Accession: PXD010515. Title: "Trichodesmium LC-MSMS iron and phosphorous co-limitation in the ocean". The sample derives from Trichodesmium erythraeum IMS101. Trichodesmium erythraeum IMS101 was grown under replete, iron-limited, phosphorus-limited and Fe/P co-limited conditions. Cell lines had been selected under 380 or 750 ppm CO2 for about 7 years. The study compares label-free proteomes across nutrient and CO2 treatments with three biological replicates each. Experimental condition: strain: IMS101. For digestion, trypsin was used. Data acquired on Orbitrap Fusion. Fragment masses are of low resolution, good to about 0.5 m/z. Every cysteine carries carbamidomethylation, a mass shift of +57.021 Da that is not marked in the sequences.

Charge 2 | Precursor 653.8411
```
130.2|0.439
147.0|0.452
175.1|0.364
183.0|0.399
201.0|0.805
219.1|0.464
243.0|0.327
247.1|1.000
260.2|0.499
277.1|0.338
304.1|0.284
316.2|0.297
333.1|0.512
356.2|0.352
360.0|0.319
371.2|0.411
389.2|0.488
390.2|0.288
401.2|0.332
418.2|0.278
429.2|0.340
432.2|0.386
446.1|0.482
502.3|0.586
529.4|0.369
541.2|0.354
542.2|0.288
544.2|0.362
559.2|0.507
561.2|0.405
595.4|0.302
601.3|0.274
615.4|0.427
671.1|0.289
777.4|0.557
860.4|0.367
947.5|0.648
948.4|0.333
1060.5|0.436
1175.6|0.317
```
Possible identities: {"MDLSNMIIELK": "firm"}
PTMs: none; Matched intensity: 42%; Cleavages seen: 10 of 10; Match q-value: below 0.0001; Organism: Trichodesmium erythraeum; Observed mass: 1305.668 Da; Order taken from the database: none
Peaks accounted for:
147.0,y1+
260.2,y2+
389.2,y3+
502.3,y4+
615.4,y5+
860.4,y7+
947.5,y8+
1060.5,y9+
1175.6,y10+
247.1,b2+
360.0,b3+
561.2,b5+
429.2,b4-H2O+
219.1,a2+
948.4,y8+ 13C